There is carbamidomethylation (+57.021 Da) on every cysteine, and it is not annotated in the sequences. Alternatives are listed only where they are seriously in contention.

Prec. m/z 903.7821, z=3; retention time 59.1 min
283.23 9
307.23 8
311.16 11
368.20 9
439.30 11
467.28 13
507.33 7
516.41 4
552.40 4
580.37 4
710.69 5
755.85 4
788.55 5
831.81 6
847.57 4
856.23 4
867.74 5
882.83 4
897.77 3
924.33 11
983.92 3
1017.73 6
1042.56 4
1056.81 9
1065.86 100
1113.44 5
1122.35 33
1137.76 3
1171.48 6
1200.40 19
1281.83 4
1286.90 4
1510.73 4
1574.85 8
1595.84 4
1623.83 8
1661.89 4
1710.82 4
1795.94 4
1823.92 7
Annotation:
- a2, 283.23
- y2, 307.23
- b2, 311.16
- b3, 368.20
- a4, 439.30
- b4, 467.28
- y4, 507.33
- a5, 552.40
- b5, 580.37
- y15 2+, 831.81
- y17 2+, 924.33
- y19-H2O 2+, 1056.81
- y19 2+, 1065.86
- y20 2+, 1122.35
- y22 2+, 1200.40
- y23 2+, 1281.83
- y14, 1574.85
- y15, 1661.89
Potential peptides:
#1 M[Oxidation]YGVLPWNASPGRVCGQSLLSICK (90%)
Mods: oxidation on M1 | Molecular formula: C118H189N33O34S3 | Calculated mass: 2708.3237 Da | Mass error: +0.3 ppm | Cleavages seen: 10 of 23 | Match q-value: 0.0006 | Protein match: Myelin proteolipid protein isoform X1 (PLP1, A0ABM5EVG8) | Residues: 242-265 | Species: Pogona vitticeps | Stretches of unproven order: P6-W7, N8-A9, P11-L20, S21-I22, C23-K24

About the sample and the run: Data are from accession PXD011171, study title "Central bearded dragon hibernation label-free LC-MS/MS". Sampled organism(s): Pogona vitticeps. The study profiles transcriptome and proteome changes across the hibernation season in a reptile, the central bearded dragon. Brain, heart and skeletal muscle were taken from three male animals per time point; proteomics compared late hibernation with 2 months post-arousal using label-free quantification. Protein digestion was performed with trypsin. Data acquired on Orbitrap Fusion Lumos. Expect fragment mass errors of up to 0.5 m/z.